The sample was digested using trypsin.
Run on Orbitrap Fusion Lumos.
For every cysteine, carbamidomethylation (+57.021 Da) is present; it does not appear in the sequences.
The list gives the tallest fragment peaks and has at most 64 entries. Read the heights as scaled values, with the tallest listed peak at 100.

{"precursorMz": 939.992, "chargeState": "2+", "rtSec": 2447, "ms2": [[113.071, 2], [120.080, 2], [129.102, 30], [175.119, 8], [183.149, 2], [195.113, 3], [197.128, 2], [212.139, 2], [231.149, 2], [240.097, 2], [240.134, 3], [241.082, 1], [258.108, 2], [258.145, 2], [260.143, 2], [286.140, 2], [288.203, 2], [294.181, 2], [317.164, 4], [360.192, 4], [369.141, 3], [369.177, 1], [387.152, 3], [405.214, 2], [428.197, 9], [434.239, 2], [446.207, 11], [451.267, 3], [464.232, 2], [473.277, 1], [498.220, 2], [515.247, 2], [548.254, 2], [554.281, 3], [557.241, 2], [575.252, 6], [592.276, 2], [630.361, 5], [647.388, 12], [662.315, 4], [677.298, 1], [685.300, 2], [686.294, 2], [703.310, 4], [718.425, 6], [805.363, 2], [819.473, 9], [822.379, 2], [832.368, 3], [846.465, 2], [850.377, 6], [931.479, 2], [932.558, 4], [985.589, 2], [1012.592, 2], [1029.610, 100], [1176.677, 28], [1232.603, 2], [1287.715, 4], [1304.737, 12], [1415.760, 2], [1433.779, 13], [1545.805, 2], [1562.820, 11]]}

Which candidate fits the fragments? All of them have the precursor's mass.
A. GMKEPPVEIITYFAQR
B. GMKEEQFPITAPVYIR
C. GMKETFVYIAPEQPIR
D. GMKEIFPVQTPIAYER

GMKEEQFPITAPVYIR, option B.

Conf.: 0.99
Identified fragments: 175.119 = y1, 288.203 = y2, 451.267 = y3, 647.388 = y5, 718.425 = y6, 819.473 = y7, 932.558 = y8, 1029.610 = y9, 1176.677 = y10, 1304.737 = y11, 1433.779 = y12, 1562.820 = y13, 317.164 = b3, 446.207 = b4, 575.252 = b5, 703.310 = b6, 850.377 = b7, 1232.603 = b11, 434.239 = y3-NH3, 630.361 = y5-NH3, 1012.592 = y9-NH3, 1287.715 = y11-NH3, 1415.760 = y12-H2O, 1545.805 = y13-NH3, 428.197 = b4-H2O, 557.241 = b5-H2O, 685.300 = b6-H2O, 832.368 = b7-H2O, 822.379 = a7, 931.479 = precursor-NH3 2+, 197.128 = PV internal, 240.097 = EQ-H2O internal, 240.134 = KE-H2O internal, 258.108 = EQ internal, 258.145 = KE internal, 260.143 = MK internal, 360.192 = PVY internal, 369.141 = EEQ-H2O internal, 387.152 = EEQ internal, 473.277 = PVYI internal, 515.247 = KEEQ internal, 120.080 = imm. F